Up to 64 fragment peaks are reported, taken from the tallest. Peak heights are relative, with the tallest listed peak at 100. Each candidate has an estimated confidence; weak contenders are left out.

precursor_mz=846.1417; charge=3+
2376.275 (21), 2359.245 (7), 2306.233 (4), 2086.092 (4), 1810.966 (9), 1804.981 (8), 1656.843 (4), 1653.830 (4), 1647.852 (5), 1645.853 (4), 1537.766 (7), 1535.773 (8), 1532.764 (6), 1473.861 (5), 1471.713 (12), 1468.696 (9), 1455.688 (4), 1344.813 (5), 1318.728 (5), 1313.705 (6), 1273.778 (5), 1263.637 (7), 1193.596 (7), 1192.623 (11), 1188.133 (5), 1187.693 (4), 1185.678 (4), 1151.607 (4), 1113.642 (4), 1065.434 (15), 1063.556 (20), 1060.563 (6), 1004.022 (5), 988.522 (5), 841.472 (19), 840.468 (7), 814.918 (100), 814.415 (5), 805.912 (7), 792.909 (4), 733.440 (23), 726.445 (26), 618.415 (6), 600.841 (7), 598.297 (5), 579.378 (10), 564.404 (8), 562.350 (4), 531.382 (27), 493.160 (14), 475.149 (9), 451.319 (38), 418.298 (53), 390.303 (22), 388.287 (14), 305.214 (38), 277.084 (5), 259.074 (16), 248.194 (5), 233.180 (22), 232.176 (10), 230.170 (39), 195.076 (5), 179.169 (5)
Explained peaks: 451.32 y1 +K[+304.2071], 579.38 y2 +Q, 726.45 y3 +F, 841.47 y4 +D, 1273.78 y5 +K[+304.2071], 1344.81 y6 +A, 1473.86 y7 +E, 418.30 b1 +[+304.2071]-L, 531.38 b2 +L, 618.42 b3 +S, 733.44 b4 +D, 1063.56 b7 +NTD, 1263.64 b9 +EA, 1810.97 b11 +K[+304.2071]D, 2086.09 b13 +FQ, 562.35 y2-17, 390.30 a1, 840.47 parent-17(3+), 305.21 whole tag
Possible identities:
1) [+304.2071]-LLSDNTDEAK[+304.2071]DFQK[+304.2071] 99%
Modifications: a TMTpro tag on the N-terminus, a TMTpro tag on K10 and a TMTpro tag on K14
Molecular formula: C93[13C]21H185N21[15N]6O36
Intensity explained: 41%
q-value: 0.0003
From protein: Tetraspanin-8 (Tspan8, Q8R3G9)
Taxon: Mus musculus
Order taken from the database: N5-D7

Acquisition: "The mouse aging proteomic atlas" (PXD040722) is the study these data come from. The sample derives from Mus musculus. Experimental condition: strain: C57BL/6J; genotype: wild type; mixed in run: ages 6, 15, 24 and 30 months. Protease: trypsin. The measurements were made on Orbitrap Fusion Lumos.